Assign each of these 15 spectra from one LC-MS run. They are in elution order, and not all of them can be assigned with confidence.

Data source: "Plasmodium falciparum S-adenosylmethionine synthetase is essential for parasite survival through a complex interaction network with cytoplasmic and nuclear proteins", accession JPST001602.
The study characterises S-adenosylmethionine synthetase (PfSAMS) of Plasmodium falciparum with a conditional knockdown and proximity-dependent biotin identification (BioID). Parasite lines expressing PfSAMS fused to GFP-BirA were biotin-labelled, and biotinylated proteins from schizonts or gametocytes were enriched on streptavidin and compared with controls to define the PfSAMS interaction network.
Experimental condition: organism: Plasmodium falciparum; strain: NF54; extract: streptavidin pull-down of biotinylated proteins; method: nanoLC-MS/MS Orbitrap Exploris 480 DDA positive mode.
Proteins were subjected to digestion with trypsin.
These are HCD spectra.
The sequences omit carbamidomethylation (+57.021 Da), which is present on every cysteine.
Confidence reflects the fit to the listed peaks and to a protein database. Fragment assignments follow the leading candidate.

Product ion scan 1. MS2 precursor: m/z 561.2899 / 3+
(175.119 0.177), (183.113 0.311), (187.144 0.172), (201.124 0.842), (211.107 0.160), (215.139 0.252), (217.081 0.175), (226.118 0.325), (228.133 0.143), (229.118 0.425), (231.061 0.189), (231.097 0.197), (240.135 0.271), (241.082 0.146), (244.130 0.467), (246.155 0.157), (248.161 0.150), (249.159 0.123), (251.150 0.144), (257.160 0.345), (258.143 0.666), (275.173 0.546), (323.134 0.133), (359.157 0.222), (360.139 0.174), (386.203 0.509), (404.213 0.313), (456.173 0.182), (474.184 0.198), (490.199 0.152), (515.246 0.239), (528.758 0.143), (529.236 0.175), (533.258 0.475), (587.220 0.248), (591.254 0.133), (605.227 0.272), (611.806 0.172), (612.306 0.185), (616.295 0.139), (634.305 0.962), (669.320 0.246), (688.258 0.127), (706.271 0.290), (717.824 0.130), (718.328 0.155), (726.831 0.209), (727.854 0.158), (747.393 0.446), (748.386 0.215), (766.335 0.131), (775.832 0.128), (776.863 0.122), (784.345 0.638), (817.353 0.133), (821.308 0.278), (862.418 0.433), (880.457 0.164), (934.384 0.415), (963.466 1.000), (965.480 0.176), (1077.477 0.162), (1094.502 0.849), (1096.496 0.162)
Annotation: 211.107 = b2-NH3, 228.133 = b2, 248.161 = y2, 528.758 = y9^2+, 727.854 = y13^2+
Putative peptide: LNDIGLHNNQDISTK
Estimated confidence: 0.60
Other candidates: nothing close
Neutral mass: 1680.848 Da
Another precursor seems to contribute: IDDDKMTDLTEEQK, 3+, precursor 560.93. Ions: 229.118 = b2, 275.173 = y2, 404.213 = y3, 533.258 = y4, 634.305 = y5, 747.393 = y6, 862.418 = y7, 934.384 = b8, 963.466 = y8, 1094.502 = y9

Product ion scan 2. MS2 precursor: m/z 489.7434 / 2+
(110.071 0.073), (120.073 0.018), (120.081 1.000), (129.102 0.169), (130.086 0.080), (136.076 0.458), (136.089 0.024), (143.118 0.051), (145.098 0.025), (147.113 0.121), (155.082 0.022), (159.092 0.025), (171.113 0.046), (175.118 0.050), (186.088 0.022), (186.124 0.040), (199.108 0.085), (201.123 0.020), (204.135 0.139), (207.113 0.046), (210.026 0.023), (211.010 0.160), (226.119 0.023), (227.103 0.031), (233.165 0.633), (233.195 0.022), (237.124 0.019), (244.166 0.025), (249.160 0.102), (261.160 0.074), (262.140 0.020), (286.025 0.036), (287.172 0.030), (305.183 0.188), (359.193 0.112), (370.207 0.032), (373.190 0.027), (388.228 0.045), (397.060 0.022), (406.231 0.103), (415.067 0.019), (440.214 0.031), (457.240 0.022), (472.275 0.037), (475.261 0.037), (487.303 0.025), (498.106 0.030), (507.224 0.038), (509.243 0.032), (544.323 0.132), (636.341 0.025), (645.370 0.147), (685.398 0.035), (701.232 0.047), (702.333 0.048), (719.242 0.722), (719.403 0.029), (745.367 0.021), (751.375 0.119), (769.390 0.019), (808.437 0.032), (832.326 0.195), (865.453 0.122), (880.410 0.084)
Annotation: 129.102 = y1-H2O, 130.086 = y1-NH3, 136.076 = immonium Y, 147.113 = y1, 249.160 = a2, 262.140 = y2, 359.193 = y3, 472.275 = y4, 702.333 = y6
Putative peptide: YIDDIPDK
Estimated confidence: 0.99
Other candidates: nothing close
Modified residues: none | Intensity explained: 18% | Bond coverage: 5 of 7 | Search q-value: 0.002 | Neutral mass: 977.472 Da | Order not shown by the fragments: Y1-I2
Another precursor seems to contribute: LGYTGVVNR, 2+, precursor 489.77. Ions: 171.113 = b2, 175.118 = y1, 388.228 = y3, 487.303 = y4, 544.323 = y5, 645.370 = y6, 808.437 = y7, 865.453 = y8

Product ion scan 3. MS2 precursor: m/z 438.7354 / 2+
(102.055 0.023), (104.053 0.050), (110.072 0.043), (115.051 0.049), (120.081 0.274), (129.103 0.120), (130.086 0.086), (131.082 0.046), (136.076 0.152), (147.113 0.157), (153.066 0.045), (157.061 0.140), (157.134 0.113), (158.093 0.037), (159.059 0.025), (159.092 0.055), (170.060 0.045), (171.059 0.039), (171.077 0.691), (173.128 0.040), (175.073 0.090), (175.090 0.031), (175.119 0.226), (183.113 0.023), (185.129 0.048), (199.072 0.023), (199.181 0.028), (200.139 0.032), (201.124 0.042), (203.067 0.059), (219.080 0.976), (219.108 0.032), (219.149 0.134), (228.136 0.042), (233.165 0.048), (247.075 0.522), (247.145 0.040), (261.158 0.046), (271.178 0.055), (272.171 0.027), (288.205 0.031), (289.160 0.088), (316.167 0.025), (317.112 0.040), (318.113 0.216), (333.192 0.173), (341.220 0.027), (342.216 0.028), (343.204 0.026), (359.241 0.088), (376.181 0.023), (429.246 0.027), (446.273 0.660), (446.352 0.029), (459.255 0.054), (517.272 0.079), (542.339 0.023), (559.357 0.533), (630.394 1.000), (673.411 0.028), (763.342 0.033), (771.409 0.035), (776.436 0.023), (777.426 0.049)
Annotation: 104.053 = immonium M, 157.134 = internal AI-CO, 158.093 = y1-NH3, 173.128 = internal IS-CO, 175.119 = y1, 183.113 = internal IS-H2O, 185.129 = internal AI, 201.124 = internal IS, 219.080 = a2, 247.075 = b2, 271.178 = y2-NH3, 288.205 = y2, 318.113 = b3, 342.216 = y3-NH3, 359.241 = y3, 429.246 = y4-NH3, 446.273 = y4, 559.357 = y5, 630.394 = y6
Putative peptide: DMAISALR
Estimated confidence: 0.99
Other candidates: nothing close
Modified residues: none | Intensity explained: 58% | Bond coverage: 6 of 7 | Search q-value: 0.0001 | Neutral mass: 875.456 Da | Order not shown by the fragments: D1-M2

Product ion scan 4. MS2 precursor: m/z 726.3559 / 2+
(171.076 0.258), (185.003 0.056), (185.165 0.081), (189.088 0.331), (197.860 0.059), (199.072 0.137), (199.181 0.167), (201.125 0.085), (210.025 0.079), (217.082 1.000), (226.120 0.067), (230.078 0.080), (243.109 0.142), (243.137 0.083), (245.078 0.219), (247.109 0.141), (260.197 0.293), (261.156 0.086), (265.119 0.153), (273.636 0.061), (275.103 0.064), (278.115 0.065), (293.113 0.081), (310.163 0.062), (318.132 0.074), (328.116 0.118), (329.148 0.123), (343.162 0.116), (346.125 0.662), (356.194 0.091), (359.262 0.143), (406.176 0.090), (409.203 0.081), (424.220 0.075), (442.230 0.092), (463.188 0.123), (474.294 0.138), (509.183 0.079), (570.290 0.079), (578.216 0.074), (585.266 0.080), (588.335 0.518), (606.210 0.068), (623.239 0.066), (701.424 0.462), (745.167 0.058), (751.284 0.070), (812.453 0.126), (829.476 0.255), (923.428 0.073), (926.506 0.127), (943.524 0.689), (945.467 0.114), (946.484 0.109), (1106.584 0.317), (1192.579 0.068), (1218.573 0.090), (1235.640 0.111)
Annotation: 189.088 = a2, 199.072 = b2-H2O, 217.082 = b2, 230.078 = internal ND, 243.109 = internal NQ, 245.078 = internal DE, 260.197 = y2, 265.119 = internal EY-CO, 275.103 = internal EY-H2O, 278.115 = internal YN, 293.113 = internal EY, 318.132 = a3, 328.116 = b3-H2O, 329.148 = internal NDV, 343.162 = internal IND, 346.125 = b3, 356.194 = internal NQI, 359.262 = y3, 442.230 = internal INDV, 474.294 = y4, 509.183 = b4, 588.335 = y5, 606.210 = b5-NH3, 623.239 = b5, 701.424 = y6, 751.284 = b6, 812.453 = y7-NH3, 829.476 = y7, 926.506 = y8-NH3, 943.524 = y8, 1106.584 = y9, 1235.640 = y10
Putative peptide: TDEYNQINDVIK
Estimated confidence: 0.99
Other candidates: nothing close
Modified residues: none | Intensity explained: 75% | Bond coverage: 9 of 11 | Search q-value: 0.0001 | Neutral mass: 1450.697 Da | Order not shown by the fragments: T1-D2, I11-K12

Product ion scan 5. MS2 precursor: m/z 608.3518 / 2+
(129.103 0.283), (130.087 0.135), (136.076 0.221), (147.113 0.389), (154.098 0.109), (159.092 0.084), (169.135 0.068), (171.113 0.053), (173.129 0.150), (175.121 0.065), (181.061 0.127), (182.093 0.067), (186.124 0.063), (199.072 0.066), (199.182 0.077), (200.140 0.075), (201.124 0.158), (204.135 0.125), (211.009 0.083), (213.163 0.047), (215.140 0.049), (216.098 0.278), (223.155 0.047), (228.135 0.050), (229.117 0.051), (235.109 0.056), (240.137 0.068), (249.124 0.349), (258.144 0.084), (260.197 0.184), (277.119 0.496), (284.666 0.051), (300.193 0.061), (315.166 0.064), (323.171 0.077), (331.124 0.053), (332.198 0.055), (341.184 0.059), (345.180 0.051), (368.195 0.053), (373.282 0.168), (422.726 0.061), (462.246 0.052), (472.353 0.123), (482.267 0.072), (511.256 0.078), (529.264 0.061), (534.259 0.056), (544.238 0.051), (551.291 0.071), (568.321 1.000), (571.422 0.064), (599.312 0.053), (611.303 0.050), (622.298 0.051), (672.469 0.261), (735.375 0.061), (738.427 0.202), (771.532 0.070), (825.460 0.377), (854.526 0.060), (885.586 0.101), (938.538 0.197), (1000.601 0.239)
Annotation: 129.103 = y1-H2O, 130.087 = y1-NH3, 147.113 = y1, 199.072 = b2-NH3, 216.098 = b2, 260.197 = y2, 300.193 = internal VTV, 315.166 = internal NVT, 331.124 = b3, 373.282 = y3, 472.353 = y4, 544.238 = b5, 571.422 = y5, 672.469 = y6, 771.532 = y7, 885.586 = y8, 1000.601 = y9
Putative peptide: SQDNVTVVLIK
Estimated confidence: 0.99
Other candidates: nothing close
Modified residues: none | Intensity explained: 31% | Bond coverage: 9 of 10 | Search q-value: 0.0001 | Neutral mass: 1214.689 Da | Order not shown by the fragments: S1-Q2

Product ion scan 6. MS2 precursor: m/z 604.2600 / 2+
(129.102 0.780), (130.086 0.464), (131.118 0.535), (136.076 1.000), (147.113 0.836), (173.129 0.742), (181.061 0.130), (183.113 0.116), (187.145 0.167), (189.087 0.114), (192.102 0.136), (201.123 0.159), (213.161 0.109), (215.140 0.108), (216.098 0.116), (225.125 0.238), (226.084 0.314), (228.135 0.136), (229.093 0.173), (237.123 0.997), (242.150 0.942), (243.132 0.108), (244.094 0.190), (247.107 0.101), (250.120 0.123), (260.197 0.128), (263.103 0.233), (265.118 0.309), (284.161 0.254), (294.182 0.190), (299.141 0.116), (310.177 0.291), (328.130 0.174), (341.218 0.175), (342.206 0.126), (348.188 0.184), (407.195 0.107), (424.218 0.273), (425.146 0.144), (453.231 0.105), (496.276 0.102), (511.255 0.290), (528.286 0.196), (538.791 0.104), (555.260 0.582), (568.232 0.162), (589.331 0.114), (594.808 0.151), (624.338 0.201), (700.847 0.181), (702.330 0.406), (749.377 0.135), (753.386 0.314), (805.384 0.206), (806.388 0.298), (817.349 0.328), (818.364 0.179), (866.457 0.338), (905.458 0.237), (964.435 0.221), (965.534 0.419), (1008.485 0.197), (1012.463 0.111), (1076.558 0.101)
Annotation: 129.102 = y1-H2O, 130.086 = y1-NH3, 136.076 = immonium Y, 147.113 = y1, 216.098 = a2, 226.084 = b2-H2O, 244.094 = b2, 310.177 = y2, 407.195 = y3-NH3, 424.218 = y3, 555.260 = y4, 702.330 = y5, 817.349 = y6, 964.435 = y7
Putative peptide: ENFDFMNYK
Estimated confidence: 0.99
Other candidates: nothing close
Modified residues: none | Intensity explained: 34% | Bond coverage: 7 of 8 | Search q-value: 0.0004 | Neutral mass: 1206.505 Da | Order not shown by the fragments: E1-N2
Another precursor seems to contribute: LQVLEIYNSK, 2+, precursor 603.84. Ions: 242.150 = b2, 341.218 = b3, 348.188 = y3, 511.255 = y4, 624.338 = y5, 866.457 = y7, 965.534 = y8

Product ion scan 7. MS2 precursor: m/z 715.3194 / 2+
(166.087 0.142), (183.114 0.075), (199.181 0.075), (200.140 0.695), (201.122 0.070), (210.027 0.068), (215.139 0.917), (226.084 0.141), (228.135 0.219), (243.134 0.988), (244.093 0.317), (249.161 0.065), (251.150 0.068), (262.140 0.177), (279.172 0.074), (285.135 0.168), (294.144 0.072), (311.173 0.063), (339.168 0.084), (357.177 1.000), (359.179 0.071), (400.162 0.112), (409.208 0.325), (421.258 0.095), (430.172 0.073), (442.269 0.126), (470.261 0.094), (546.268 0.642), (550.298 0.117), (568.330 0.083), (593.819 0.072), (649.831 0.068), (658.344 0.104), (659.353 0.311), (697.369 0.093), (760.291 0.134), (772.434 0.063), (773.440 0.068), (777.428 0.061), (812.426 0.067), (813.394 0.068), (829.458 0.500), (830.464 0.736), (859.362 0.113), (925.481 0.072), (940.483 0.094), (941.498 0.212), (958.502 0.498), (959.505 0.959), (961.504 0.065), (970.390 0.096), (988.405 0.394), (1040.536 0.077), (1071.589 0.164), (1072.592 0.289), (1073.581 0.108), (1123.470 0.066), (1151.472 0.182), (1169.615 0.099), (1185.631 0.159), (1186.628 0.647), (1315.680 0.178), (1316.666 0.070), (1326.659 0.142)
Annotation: 166.087 = y1, 279.172 = y2, 430.172 = b3, 760.291 = b6, 859.362 = b7, 970.390 = b8-H2O, 988.405 = b8, 1123.470 = a9, 1151.472 = b9
Putative peptide: EYHNTDVEYIF
Estimated confidence: 0.90
Other candidates: nothing close
Modified residues: none | Intensity explained: 9% | Bond coverage: 6 of 10 | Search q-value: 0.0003 | Neutral mass: 1428.624 Da | Order not shown by the fragments: E1-H3, N4-D6
Another precursor seems to contribute: IENIEGIIHFDK, 2+, precursor 714.38. Ions: 243.134 = b2, 262.140 = y2, 357.177 = b3, 409.208 = y3, 470.261 = b4, 546.268 = y4, 659.353 = y5, 772.434 = y6, 829.458 = y7, 958.502 = y8, 1071.589 = y9, 1185.631 = y10

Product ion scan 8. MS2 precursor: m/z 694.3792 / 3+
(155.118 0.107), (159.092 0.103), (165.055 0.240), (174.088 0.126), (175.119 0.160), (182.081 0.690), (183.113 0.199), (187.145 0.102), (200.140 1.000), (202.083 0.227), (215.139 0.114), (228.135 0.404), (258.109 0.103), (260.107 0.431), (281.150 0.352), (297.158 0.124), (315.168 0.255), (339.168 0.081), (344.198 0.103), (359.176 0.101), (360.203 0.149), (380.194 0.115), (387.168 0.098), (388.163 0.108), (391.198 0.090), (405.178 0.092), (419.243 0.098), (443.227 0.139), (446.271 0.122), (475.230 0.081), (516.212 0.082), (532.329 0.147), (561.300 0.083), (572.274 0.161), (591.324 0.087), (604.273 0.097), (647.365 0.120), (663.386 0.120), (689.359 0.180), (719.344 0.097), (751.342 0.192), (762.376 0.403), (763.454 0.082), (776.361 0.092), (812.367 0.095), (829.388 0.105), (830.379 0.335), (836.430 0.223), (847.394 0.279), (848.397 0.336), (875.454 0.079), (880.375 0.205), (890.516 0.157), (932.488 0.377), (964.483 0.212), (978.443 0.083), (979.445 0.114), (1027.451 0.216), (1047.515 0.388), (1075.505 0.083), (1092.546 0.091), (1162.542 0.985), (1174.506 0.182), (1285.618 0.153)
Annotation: 175.119 = y1, 215.139 = a2, 281.150 = y5^2+, 380.194 = b3, 446.271 = y4, 561.300 = y5, 663.386 = b6, 689.359 = y6, 836.430 = y7, 890.516 = b8, 964.483 = y8, 1075.505 = y9-NH3, 1092.546 = y9
Putative peptide: ELHLLGVQVQQFQDVATR
Estimated confidence: 0.98
Other candidates: nothing close
Modified residues: none | Intensity explained: 16% | Bond coverage: 10 of 17 | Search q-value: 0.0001 | Neutral mass: 2080.116 Da | Order not shown by the fragments: E1-H3, L4-G6, V7-Q8, V15-T17

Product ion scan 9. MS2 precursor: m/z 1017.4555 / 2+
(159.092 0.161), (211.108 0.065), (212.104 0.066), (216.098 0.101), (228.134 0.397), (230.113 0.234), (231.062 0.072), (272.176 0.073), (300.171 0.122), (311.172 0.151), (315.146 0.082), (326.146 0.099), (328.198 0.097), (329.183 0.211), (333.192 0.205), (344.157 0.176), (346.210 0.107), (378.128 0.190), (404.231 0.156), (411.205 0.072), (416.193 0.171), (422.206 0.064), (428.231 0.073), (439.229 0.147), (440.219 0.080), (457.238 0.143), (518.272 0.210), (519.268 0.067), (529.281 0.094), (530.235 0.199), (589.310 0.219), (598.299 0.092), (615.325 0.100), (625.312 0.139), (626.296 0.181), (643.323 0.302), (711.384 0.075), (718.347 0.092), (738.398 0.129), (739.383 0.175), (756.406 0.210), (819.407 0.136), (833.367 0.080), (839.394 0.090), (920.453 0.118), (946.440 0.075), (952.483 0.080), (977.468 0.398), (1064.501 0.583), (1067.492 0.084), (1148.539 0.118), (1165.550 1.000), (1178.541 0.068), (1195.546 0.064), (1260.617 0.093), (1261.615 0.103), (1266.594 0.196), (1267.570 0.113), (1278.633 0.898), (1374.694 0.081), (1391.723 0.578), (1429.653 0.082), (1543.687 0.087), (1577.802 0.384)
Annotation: 231.062 = b2, 378.128 = b3, 839.394 = y7, 1067.492 = y9, 1178.541 = y10-NH3, 1195.546 = b10, 1266.594 = y11, 1429.653 = y12, 1543.687 = y13
Putative peptide: DDFLNYAQDIDDDSFIK
Estimated confidence: 0.90
Other candidates: nothing close
Modified residues: none | Intensity explained: 8% | Bond coverage: 7 of 16 | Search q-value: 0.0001 | Neutral mass: 2032.896 Da | Order not shown by the fragments: A7-Q8, D9-I10, D11-K17
Another precursor seems to contribute: INTQWLLTSGTTEANAWK, 2+, precursor 1017.52. Ions: 228.134 = b2, 329.183 = b3, 333.192 = y2, 404.231 = y3, 457.238 = b4, 518.272 = y4, 589.310 = y5, 643.323 = b5, 756.406 = b6, 819.407 = y7, 920.453 = y8, 977.468 = y9, 1064.501 = y10, 1165.550 = y11, 1278.633 = y12, 1391.723 = y13, 1577.802 = y14

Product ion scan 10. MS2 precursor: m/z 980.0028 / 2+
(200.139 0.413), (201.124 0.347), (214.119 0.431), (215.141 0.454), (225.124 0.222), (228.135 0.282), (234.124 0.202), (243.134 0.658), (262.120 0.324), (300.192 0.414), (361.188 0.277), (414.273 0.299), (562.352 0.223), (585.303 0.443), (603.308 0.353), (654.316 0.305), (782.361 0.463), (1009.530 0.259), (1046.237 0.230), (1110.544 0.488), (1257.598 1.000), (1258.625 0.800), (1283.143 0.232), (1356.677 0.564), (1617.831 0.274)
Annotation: 200.139 = internal NI-CO, 214.119 = internal VN, 215.141 = a2, 225.124 = b2-H2O, 228.135 = internal NI, 234.124 = internal NF-CO, 243.134 = b2, 262.120 = internal NF, 361.188 = internal VNF, 585.303 = b5-H2O, 603.308 = b5, 654.316 = y5, 782.361 = y6, 1110.544 = y9, 1257.598 = y10, 1356.677 = y11
Putative peptide: ELVNFVFTNIQNTYEK
Estimated confidence: 0.90
Other candidates: nothing close
Modified residues: none | Intensity explained: 69% | Bond coverage: 6 of 15 | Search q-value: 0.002 | Neutral mass: 1957.991 Da | Order not shown by the fragments: E1-L2, V3-F5, T8-I10, N12-K16

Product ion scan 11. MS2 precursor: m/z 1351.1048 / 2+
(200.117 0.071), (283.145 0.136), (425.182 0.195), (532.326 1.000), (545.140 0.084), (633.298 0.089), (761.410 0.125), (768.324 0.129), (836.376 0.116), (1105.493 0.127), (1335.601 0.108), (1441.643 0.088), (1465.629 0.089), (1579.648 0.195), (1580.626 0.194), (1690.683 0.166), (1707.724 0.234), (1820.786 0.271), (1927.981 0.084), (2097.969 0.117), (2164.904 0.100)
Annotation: 283.145 = a2, 425.182 = b3, 532.326 = y4, 768.324 = b6, 1105.493 = y9, 1335.601 = y11, 1579.648 = y13, 1690.683 = y14-NH3, 1707.724 = y14, 1820.786 = y15
Putative peptide: FYNLDDIIQDEETNDDNDPFIR
Estimated confidence: 0.90
Other candidates: nothing close
Modified residues: none | Intensity explained: 69% | Bond coverage: 8 of 21 | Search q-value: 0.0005 | Neutral mass: 2700.195 Da | Order not shown by the fragments: F1-N3, L4-D6, D10-E11, E12-T13, N14-D18, P19-R22

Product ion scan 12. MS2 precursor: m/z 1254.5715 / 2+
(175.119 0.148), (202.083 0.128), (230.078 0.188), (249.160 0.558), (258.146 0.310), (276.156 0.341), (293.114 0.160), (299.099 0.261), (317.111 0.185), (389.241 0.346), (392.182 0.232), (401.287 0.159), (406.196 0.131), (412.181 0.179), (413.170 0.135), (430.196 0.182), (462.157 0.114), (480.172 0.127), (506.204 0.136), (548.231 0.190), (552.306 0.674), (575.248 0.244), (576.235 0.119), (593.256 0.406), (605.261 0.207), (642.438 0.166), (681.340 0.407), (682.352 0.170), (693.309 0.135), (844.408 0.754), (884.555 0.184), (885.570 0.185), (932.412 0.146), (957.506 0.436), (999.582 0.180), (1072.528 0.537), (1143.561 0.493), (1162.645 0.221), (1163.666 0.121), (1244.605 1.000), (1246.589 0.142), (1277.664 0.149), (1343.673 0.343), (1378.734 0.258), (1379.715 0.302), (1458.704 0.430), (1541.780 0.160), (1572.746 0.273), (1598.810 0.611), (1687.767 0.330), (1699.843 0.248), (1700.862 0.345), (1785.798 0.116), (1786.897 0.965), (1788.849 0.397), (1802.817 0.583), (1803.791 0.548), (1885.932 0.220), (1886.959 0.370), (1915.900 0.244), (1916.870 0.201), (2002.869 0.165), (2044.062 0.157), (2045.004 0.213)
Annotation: 202.083 = internal NS, 230.078 = internal DN, 249.160 = a2, 258.146 = y2-H2O, 276.156 = y2, 293.114 = internal YE, 299.099 = internal DNS-H2O, 317.111 = internal DNS, 389.241 = y3, 392.182 = b3, 406.196 = internal IYE, 430.196 = internal DNSL, 480.172 = internal YDNS, 552.306 = y4, 575.248 = b5-H2O, 576.235 = b5-NH3, 593.256 = b5, 681.340 = y5, 844.408 = y6, 957.506 = y7, 1072.528 = y8, 1143.561 = y9, 1244.605 = y10, 1343.673 = y11, 1458.704 = y12, 1572.746 = y13, 1687.767 = y14, 1785.798 = y15-NH3, 1802.817 = y15, 1915.900 = y16
Putative peptide: IYDNSLDDNDVTADIYEYLEK
Estimated confidence: 0.99
Other candidates: nothing close
Modified residues: none | Intensity explained: 56% | Bond coverage: 16 of 20 | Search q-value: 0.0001 | Neutral mass: 2507.128 Da | Order not shown by the fragments: I1-D3, N4-S5, E20-K21

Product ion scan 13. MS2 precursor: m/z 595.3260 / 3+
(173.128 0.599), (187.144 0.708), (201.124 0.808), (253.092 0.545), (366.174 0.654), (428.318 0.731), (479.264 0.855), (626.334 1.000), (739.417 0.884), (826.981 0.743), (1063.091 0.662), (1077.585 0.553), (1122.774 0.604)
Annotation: 173.128 = internal IS-CO, 201.124 = internal IS, 253.092 = b2, 366.174 = b3, 479.264 = b4, 626.334 = b5, 739.417 = b6
Putative peptide: DHLLFLINNISEDIK
Estimated confidence: 0.90
Other candidates: nothing close
Modified residues: none | Intensity explained: 57% | Bond coverage: 5 of 14 | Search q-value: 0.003 | Neutral mass: 1782.956 Da | Order not shown by the fragments: D1-H2, I7-K15

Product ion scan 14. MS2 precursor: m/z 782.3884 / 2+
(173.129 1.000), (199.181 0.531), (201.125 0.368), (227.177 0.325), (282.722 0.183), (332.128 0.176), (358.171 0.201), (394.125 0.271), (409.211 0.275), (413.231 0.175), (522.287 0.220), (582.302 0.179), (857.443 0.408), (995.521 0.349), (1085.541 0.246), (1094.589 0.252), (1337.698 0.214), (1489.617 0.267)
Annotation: 173.129 = a2, 201.125 = b2, 394.125 = internal YDD, 409.211 = y3, 522.287 = y4, 857.443 = y7, 1085.541 = y9
Putative peptide: SIYDDISFTLFDK
Estimated confidence: 0.90
Other candidates: nothing close
Modified residues: none | Intensity explained: 49% | Bond coverage: 5 of 12 | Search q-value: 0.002 | Neutral mass: 1562.762 Da | Order not shown by the fragments: S1-I2, Y3-D4, D5-I6, S7-T9, F11-K13

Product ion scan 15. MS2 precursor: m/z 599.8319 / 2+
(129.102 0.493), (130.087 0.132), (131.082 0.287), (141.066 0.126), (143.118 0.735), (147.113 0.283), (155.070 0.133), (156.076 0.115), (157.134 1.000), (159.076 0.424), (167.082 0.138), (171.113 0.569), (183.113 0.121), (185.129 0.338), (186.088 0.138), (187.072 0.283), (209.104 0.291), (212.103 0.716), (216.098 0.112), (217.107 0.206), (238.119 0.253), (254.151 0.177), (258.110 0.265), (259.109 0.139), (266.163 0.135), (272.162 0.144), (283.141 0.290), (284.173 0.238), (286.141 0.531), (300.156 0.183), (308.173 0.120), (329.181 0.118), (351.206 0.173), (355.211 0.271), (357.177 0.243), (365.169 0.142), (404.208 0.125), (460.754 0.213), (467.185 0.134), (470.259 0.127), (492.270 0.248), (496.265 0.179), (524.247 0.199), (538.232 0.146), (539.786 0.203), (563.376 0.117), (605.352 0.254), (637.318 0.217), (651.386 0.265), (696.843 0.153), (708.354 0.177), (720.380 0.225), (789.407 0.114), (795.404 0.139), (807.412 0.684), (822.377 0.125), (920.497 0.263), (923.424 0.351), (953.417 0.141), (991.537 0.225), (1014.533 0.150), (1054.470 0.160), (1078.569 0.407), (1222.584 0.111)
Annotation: 129.102 = y1-H2O, 130.087 = y1-NH3, 147.113 = y1, 157.134 = a2, 185.129 = b2, 651.386 = y5, 1014.533 = y8
Putative peptide: AITFDPFLFK
Estimated confidence: 0.90
Other candidates: nothing close
Modified residues: none | Intensity explained: 17% | Bond coverage: 3 of 9 | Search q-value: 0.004 | Neutral mass: 1197.649 Da | Order not shown by the fragments: A1-I2, T3-D5, P6-F9
Another precursor seems to contribute: VADALTNAVAHVDDMPNALSALSDLHAHK, 5+, precursor 600.11. Ions: 171.113 = b2, 284.173 = y2, 286.141 = b3, 355.211 = y3, 357.177 = b4, 470.259 = b5, 492.270 = y4, 605.352 = y5, 720.380 = y6, 807.412 = y7, 920.497 = y8, 991.537 = y9, 1078.569 = y10